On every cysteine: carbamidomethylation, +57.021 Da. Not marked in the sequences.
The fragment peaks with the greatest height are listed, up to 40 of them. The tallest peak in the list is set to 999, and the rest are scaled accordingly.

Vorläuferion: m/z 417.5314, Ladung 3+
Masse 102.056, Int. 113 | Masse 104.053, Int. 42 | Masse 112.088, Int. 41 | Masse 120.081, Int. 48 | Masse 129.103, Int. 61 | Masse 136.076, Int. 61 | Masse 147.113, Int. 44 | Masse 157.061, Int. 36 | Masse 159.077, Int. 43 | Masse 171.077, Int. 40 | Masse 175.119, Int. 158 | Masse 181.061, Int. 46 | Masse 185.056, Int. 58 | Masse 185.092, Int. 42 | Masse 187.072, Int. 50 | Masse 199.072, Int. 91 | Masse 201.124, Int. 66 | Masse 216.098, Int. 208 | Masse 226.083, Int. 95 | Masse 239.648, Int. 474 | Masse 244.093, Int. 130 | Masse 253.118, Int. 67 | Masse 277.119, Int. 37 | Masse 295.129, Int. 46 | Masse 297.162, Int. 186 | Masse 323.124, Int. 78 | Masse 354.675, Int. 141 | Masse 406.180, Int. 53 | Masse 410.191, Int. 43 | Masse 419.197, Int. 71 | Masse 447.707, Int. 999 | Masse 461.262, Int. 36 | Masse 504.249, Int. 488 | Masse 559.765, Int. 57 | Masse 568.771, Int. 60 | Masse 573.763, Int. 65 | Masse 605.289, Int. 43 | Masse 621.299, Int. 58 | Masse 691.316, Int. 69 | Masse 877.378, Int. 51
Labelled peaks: y1 at 175.119; y3++ at 239.648; y4++ at 297.162; y5++ at 354.675; y6++ at 419.197; y7++ at 447.707; y8++ at 504.249; y9++ at 568.771; b2 at 244.093; y3-NH3 at 461.262; y5-NH3 at 691.316; y6-H2O++ at 410.191; y7-NH3 at 877.378; y9-H2O++ at 559.765; b2-H2O at 226.083; a2 at 216.098; int(GE-CO) at 159.077; int(GE) at 187.072; immonium E at 102.056; immonium R-NH3 at 112.088; immonium F at 120.081
Peptide call: NELGEDDFRR (prob. 0.99)
Mods: none | Elemental formula: C51H79N17O20 | Calculated mass: 1249.5687 Da | Precursor error: +2.9 ppm | Explained intensity: 77% | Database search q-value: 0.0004 | Order taken from the database: F8-R9

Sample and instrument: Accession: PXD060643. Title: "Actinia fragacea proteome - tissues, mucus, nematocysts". The biological material was derived from Actinia fragacea. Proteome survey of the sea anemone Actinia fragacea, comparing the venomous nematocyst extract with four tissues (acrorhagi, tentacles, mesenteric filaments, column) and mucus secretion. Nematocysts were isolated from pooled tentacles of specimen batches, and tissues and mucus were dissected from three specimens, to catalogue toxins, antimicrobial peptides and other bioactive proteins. Experimental condition: extract: SDT buffer protein extract, trypsin digest. enzyme=trypsin. Run on Q Exactive HF, fragmented with HCD.